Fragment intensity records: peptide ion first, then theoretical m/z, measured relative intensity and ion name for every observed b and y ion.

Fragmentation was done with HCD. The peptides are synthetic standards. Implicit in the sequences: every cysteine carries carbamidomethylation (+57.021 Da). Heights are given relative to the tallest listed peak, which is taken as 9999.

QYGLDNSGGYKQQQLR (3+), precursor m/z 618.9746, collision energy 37
[175.119,3401] "y1"
[288.203,1700] "y2"
[292.129,500] "b2"
[349.151,400] "b3"
[400.741,1400] "y6++"
[416.262,1899] "y3"
[482.272,700] "y7++"
[510.783,700] "y8++"
[539.294,2500] "y9++"
[544.320,5000] "y4"
[582.810,3701] "y10++"
[639.831,3200] "y11++"
[672.379,9999] "y5"
[697.345,3798] "y12++"
[753.887,400] "y13++"
[782.397,2199] "y14++"
[800.474,5000] "y6"
[863.929,100] "y15++"
[963.537,1400] "y7"
[1020.559,1999] "y8"
[1077.580,3000] "y9"
[1164.612,1600] "y10"
[1278.655,500] "y11"
[1393.682,300] "y12"

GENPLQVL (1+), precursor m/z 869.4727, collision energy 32
[132.102,2099] "y1"
[187.071,2099] "b2"
[301.114,9999] "b3"
[359.229,3401] "y3"
[398.167,9501] "b4"
[511.251,4699] "b5"
[569.366,8998] "y5"
[639.310,7099] "b6"
[738.378,6000] "b7"

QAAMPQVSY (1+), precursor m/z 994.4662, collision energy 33
[182.081,208] "y1"
[200.103,3125] "b2"
[269.113,833] "y2"
[271.140,6874] "b3"
[368.182,833] "y3"
[402.181,1875] "b4"
[496.240,833] "y4"
[499.233,625] "b5"
[593.293,9999] "y5"
[627.292,417] "b6"
[724.333,833] "y6"
[726.360,417] "b7"

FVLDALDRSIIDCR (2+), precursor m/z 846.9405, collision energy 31
[175.119,333] "y1"
[247.144,666] "b2"
[335.150,9999] "y2"
[460.243,1999] "y7++"
[609.817,3999] "y10++"
[763.377,333] "y6"
[1358.731,6664] "b12"

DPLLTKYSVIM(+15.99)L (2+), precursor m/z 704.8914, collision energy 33
[132.102,1300] "y1"
[213.087,4299] "b2"
[279.137,9501] "y2"
[326.171,9999] "b3"
[392.221,1700] "y3"
[439.255,3200] "b4"
[459.750,400] "b8++"
[491.290,200] "y4"
[509.284,400] "b9++"
[540.303,1899] "b5"
[565.826,300] "b10++"
[578.322,200] "y5"
[639.344,400] "b11++"
[647.378,200] "y11++"
[668.398,500] "b6"
[741.385,300] "y6"
[831.461,1000] "b7"
[869.480,700] "y7"
[918.493,1200] "b8"
[970.528,1899] "y8"
[1017.562,1500] "b9"
[1083.612,900] "y9"
[1130.646,900] "b10"
[1196.696,200] "y10"

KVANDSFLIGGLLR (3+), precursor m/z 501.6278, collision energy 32
[175.119,600] "y1"
[288.203,300] "y2"
[314.711,300] "y6++"
[401.287,200] "y3"
[458.309,1500] "y4"
[515.330,9999] "y5"
[528.278,300] "b5"
[615.310,1000] "b6"
[628.414,4299] "y6"
[741.498,900] "y7"
[762.378,3401] "b7"
[875.462,2800] "b8"
[888.567,100] "y8"

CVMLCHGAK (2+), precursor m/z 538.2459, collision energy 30
[147.113,1000] "y1"
[260.106,4299] "b2"
[275.171,800] "y3"
[391.147,1600] "b3"
[408.696,800] "y7++"
[412.230,1200] "y4"
[504.231,200] "b4"
[572.261,2500] "y5"
[685.345,3100] "y6"
[816.385,9999] "y7"
[915.454,600] "y8"
[929.379,200] "b8"

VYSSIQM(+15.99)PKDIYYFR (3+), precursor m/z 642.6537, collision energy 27
[175.119,100] "y1"
[263.139,1400] "b2"
[350.171,200] "b3"
[485.251,100] "y3"
[551.290,100] "y8++"
[624.808,300] "y9++"
[648.314,300] "y4"
[688.837,600] "y10++"
[745.379,600] "y11++"
[761.398,300] "y5"
[788.895,1500] "y12++"
[832.411,9999] "y13++"
[876.425,200] "y6"
[913.943,2099] "y14++"
[1101.573,800] "y8"
[1248.608,200] "y9"

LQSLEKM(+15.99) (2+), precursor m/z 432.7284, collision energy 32
[166.053,9999] "y1"
[242.150,3300] "b2"
[294.148,6899] "y2"
[312.157,600] "y5++"
[329.182,600] "b3"
[423.191,3000] "y3"
[536.275,1700] "y4"
[623.307,6801] "y5"
[751.365,700] "y6"

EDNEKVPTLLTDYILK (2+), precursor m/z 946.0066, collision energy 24
[260.197,1177] "y2"
[488.162,1765] "b4"
[536.344,1177] "y4"
[616.257,1765] "b5"
[715.326,8236] "b6"
[823.972,1177] "y14++"
[1176.688,9999] "y10"
[1275.756,1765] "y11"

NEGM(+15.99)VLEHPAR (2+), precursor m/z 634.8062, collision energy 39
[175.119,3501] "y1"
[244.093,5297] "b2"
[246.156,800] "y2"
[301.114,3899] "b3"
[305.159,100] "y5++"
[343.209,9599] "y3"
[361.701,700] "y6++"
[411.235,500] "y7++"
[448.150,1999] "b4"
[480.268,9999] "y4"
[484.753,200] "y8++"
[513.263,400] "y9++"
[547.218,300] "b5"
[609.310,5800] "y5"
[722.394,7099] "y6"
[821.463,3899] "y7"
[968.498,200] "y8"
[1025.520,700] "y9"

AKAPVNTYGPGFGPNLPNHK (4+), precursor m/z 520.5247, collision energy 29
[147.113,900] "y1"
[200.139,1300] "b2"
[234.152,200] "b5++"
[248.137,700] "y4++"
[271.176,400] "b3"
[284.172,1000] "y2"
[341.698,1000] "b7++"
[368.229,400] "b4"
[393.209,3200] "y11+++"
[398.215,300] "y3"
[410.227,1100] "y7++"
[412.216,900] "y12+++"
[438.738,1600] "y8++"
[451.740,300] "b9++"
[467.298,1200] "b5"
[495.267,6401] "y4"
[512.272,1400] "y9++"
[540.783,2099] "y10++"
[581.341,1500] "b6"
[589.309,8100] "y11++"
[602.311,200] "b12++"
[608.352,1000] "y5"
[617.820,9999] "y12++"
[682.388,3300] "b7"
[699.352,1700] "y13++"
[722.394,800] "y6"
[749.875,300] "y14++"
[806.897,200] "y15++"
[819.447,2400] "y7"
[841.438,200] "b17++"
[845.452,500] "b8"
[876.469,3899] "y8"
[902.473,600] "b9"
[1023.537,800] "y9"
[1080.558,1000] "y10"